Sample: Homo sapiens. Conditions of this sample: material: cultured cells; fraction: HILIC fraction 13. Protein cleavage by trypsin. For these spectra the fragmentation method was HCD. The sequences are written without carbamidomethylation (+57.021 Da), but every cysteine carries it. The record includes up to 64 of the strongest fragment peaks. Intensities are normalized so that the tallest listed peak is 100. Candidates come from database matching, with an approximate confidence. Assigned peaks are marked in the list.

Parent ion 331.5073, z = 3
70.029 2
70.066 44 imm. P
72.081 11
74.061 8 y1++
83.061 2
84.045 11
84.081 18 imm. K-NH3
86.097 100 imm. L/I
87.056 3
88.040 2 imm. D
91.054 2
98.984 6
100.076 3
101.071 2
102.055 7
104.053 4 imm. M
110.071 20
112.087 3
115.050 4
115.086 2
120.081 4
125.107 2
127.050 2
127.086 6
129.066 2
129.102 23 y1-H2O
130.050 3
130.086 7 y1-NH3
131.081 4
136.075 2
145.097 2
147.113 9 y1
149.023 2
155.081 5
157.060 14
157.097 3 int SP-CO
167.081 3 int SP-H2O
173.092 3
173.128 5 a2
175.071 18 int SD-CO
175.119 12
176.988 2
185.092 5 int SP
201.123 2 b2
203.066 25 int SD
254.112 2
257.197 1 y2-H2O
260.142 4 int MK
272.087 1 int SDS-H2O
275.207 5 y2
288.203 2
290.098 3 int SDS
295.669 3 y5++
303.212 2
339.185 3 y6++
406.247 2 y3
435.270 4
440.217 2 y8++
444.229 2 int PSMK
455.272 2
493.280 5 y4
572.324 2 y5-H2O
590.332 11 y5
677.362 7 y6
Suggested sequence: LSDSPSMKK - 0.99
PTMs: none
Formula: C41H73N11O15S
Calculated monoisotopic mass: 991.5008 Da
Precursor mass error: -0.8 ppm
Share of listed intensity explained: 68%
Bond coverage: 8 of 8
Taxon: Homo sapiens
Measured neutral mass: 991.500 Da